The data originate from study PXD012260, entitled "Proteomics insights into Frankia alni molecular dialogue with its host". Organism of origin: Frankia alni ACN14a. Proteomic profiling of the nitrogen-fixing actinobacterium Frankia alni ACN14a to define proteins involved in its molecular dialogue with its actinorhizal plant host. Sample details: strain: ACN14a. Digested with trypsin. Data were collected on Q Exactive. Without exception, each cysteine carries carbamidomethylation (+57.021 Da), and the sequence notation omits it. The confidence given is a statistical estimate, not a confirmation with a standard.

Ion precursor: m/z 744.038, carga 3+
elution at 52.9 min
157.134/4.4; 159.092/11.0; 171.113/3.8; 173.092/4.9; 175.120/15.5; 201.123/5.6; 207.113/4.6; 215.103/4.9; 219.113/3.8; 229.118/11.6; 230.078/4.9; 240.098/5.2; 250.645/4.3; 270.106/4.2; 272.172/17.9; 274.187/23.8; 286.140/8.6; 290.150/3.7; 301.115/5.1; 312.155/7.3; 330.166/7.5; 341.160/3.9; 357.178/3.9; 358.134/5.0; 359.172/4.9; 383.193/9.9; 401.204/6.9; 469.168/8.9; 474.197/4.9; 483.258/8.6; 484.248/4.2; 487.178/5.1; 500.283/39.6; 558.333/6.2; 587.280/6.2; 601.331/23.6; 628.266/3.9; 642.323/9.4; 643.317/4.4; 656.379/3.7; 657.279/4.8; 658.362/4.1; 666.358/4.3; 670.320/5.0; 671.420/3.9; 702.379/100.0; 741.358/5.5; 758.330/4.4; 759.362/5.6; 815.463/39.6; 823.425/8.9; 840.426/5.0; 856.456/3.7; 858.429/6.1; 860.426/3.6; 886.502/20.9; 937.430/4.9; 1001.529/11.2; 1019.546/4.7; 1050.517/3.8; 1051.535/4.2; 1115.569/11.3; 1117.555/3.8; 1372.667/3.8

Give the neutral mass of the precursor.
That works out to 2229.092 Da: (m/z − 1.00728) × 3.

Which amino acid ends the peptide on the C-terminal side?
Arginine (R).

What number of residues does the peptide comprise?
The peptide has 20 residues.

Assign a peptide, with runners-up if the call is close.
IDTAWTAVEQNDAITTPEVR [0.99]

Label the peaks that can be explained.
159.09: imm W
171.11: internal AV
173.09: internal TA
175.12: y1
201.12: a2
229.12: b2
230.08: internal ND
250.65: y4^2
274.19: y2
301.12: internal NDA
312.16: b3-18
330.17: b3
341.16: internal TAW-18
357.18: internal VEQ
358.13: internal QND
359.17: internal TAW
383.19: b4-18
401.20: b4
474.20: internal DTAW
483.26: y4-17
487.18: internal EQND
500.28: y4
587.28: b5
601.33: y5
670.32: b6-18
702.38: y6
741.36: b7-18
759.36: b7
815.46: y7
840.43: b8-18
858.43: b8
886.50: y8
1001.53: y9
1115.57: y10
1372.67: y12

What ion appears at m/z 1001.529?
m/z: 1001.529 | Ion: y9 | Description: the last 9 residues (DAITTPEVR), charge 1+

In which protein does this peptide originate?
Lsr2 protein (FRAAL2476, Q0RMX1), residues 63 to 82.

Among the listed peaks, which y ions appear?
y1, y2, y4, y5, y6, y7, y8, y9, y10 and y12.

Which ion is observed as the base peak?
mz=702.379; ion=y6; description=the last 6 residues (TTPEVR), charge 1+